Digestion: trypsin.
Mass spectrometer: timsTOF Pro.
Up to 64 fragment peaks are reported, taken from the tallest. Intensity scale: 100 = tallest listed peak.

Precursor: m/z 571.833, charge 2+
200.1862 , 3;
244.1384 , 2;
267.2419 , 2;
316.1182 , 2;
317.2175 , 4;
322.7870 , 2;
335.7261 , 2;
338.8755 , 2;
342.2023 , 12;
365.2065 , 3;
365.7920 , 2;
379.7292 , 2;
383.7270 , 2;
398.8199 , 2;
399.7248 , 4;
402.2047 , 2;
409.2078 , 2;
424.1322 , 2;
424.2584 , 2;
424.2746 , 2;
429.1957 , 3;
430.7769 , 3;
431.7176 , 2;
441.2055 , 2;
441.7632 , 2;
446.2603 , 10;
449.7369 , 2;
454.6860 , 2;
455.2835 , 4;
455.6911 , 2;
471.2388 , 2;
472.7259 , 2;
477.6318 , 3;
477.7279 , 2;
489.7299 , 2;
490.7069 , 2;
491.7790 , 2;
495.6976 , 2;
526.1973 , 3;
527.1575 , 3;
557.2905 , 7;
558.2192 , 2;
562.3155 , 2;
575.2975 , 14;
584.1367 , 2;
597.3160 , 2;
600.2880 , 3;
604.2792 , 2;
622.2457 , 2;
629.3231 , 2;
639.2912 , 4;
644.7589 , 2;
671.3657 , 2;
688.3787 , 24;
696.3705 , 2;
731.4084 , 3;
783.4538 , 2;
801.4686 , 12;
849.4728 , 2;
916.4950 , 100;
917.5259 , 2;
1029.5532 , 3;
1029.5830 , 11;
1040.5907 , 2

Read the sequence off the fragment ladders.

Precursor record: m/z 571.833 | charge 2+ | neutral mass 1141.651 Da.

The y ladder begins at 19.018 (water plus a proton) and is read from the C-terminus:
y 317.2175: +298.1997 = an open gap
y 446.2603: +129.0428 = E
y 575.2975: +129.0372 = E
y 688.3787: +113.0812 = L/I
y 801.4686: +113.0899 = L/I
y 916.4950: +115.0264 = D
y 1029.5830: +113.0880 = L/I
Final y -> MH+: 113.08 = L/I

The b series goes from the N-terminus, and its starting value is a proton (1.007):
b 342.2023: +341.1950 = an open gap
b 455.2835: +113.0812 = L/I

Sequence with mass gaps: LLDLLEE<gap 298.1997>. L stands for leucine or isoleucine, which have the same mass.

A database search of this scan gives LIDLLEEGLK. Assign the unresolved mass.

Gap 298.1997 -> GLK (298.200)
Whole peptide: calculated 1141.659 Da, measured 1141.651.

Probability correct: 99%
Fragment assignments: 317.2175 y3; 446.2603 y4; 575.2975 y5; 688.3787 y6; 801.4686 y7; 916.4950 y8; 1029.5830 y9; 342.2023 b3; 455.2835 b4; 557.2905 y5-H2O; 671.3657 y6-NH3; 783.4538 y7-H2O; 429.1957 LEEG internal